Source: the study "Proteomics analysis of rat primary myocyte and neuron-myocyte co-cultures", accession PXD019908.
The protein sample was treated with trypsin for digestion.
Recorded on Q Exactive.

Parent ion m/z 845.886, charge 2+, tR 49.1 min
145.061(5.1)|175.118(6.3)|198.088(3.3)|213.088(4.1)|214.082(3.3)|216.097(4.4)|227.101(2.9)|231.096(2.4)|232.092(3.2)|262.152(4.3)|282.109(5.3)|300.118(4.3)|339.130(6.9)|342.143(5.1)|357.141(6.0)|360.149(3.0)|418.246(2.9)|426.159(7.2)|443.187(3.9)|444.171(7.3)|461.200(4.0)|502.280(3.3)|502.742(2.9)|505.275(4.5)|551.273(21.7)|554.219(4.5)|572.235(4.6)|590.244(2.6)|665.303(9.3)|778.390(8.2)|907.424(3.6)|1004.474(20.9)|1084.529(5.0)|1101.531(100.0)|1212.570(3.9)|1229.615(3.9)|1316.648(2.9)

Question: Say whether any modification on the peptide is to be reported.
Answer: Yes, the peptide has carbamidomethylation on C11.

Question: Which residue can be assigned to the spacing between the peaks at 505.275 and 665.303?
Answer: Here the gap is 160.028, a match for cysteine (C) with carbamidomethylation with its residue mass of 160.031.

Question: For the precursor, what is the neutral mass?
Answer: 1689.757 Da. Working: subtract the proton mass 1.00728 from the m/z, then multiply by 2.

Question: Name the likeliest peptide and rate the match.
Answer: ETSGSQPPELC[Carbamidomethyl]SGVSR
Chance of being right: 99%
Other possibilities: none

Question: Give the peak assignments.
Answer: 145.061: internal-SG | 175.118: y1 | 198.088: internal-SQ-H2O | 213.088: b2-H2O | 214.082: internal-SGS-H2O | 216.097: internal-SQ | 227.101: internal-PE | 231.096: b2 | 232.092: internal-SGS | 262.152: y2 | 300.118: b3-H2O | 357.141: b4-H2O | 360.149: internal-SGSQ | 418.246: y4 | 444.171: b5-H2O | 502.742: y9^2 | 505.275: y5 | 551.273: y10^2 | 572.235: b6-H2O | 590.244: b6 | 665.303: y6 | 778.390: y7 | 907.424: y8 | 1004.474: y9 | 1084.529: y10-NH3 | 1101.531: y10 | 1212.570: y11-NH3 | 1229.615: y11 | 1316.648: y12

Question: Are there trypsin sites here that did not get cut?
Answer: It has none.

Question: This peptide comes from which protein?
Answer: Microtubule-associated protein 4 (Map4, Q5M7W5), residues 627 to 642.

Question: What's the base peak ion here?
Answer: For m/z 1101.531, the assignment is y10: the last 10 residues (PPELCSGVSR), charge 1+.